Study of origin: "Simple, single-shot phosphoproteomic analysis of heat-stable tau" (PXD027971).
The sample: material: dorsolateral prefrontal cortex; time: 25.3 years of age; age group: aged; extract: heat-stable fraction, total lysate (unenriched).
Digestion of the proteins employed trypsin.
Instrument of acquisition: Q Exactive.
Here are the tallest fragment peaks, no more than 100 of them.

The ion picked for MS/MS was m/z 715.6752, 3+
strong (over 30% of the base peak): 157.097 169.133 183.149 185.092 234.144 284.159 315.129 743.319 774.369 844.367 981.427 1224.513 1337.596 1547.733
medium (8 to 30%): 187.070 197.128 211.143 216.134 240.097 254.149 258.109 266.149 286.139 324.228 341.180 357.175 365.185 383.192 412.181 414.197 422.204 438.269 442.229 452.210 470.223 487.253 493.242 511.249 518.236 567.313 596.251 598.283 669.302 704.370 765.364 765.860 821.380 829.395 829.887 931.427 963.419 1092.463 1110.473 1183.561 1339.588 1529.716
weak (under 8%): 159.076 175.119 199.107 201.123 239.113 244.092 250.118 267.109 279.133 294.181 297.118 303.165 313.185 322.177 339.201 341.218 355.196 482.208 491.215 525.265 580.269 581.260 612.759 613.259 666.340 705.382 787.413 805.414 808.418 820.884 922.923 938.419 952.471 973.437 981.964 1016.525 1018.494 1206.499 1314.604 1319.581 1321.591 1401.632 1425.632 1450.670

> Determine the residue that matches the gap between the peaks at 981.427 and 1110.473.
The match is glutamate (E): gap 129.046, residue mass 129.043.

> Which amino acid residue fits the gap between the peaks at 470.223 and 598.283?
The interval measures 128.060 and matches glutamine (Q), residue mass 128.059.

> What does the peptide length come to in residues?
20 residues.

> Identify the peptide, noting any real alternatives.
SPVGEQPILNEHTFCAGMSK
Confidence: 0.99

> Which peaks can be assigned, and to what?
157.10 a2, 159.08 internal GE-CO, 169.13 internal PV-CO, 183.15 internal PI-CO, 185.09 b2, 187.07 internal GE, 197.13 internal PV, 211.14 internal PI, 216.13 y2-H2O, 234.14 y2, 239.11 internal HT, 240.10 internal EQ-H2O, 244.09 internal NE, 254.15 internal PVG, 258.11 internal EQ, 266.15 b3-H2O, 267.11 internal EH, 284.16 b3, 286.14 internal VGE, 297.12 internal GEQ-H2O, 313.19 a4, 315.13 internal GEQ, 324.23 internal PIL, 339.20 internal QPI, 341.18 b4, 341.22 internal ILN, 357.18 internal LNE, 365.19 y3, 383.19 internal PVGE, 412.18 internal GEQP, 414.20 internal VGEQ, 422.20 y4, 438.27 internal PILN, 442.23 a5, 452.21 b5-H2O, 470.22 b5, 482.21 y9-H2O++, 491.22 y9++, 493.24 y5, 511.25 internal PVGEQ, 567.31 internal PILNE, 580.27 b6-H2O, 581.26 b6-NH3, 596.25 y6, 598.28 b6, 612.76 y11++, 613.26 y11++ isotope, 669.30 y12++, 704.37 internal PILNEH, 743.32 y7, 765.36 y14-H2O++, 765.86 y14-NH3++, 774.37 y14++, 808.42 b8, 829.40 y15-H2O++, 829.89 y15-NH3++, 844.37 y8, 922.92 y17-NH3++, 931.43 y17++, 963.42 y9-H2O, 981.43 y9, 1092.46 y10-H2O, 1110.47 y10, 1206.50 y11-H2O, 1224.51 y11, 1319.58 y12-H2O, 1337.60 y12, 1450.67 y13, 1529.72 y14-H2O, 1547.73 y14

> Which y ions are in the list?
y2, y3, y4, y5, y6, y7, y8, y9, y10, y11, y12, y13, y14 and y17.

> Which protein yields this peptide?
Peptidase S1 domain-containing protein (EGK_12957, G7NQN4, Macaca mulatta), residues 307 to 326 (shared; other genes: 3).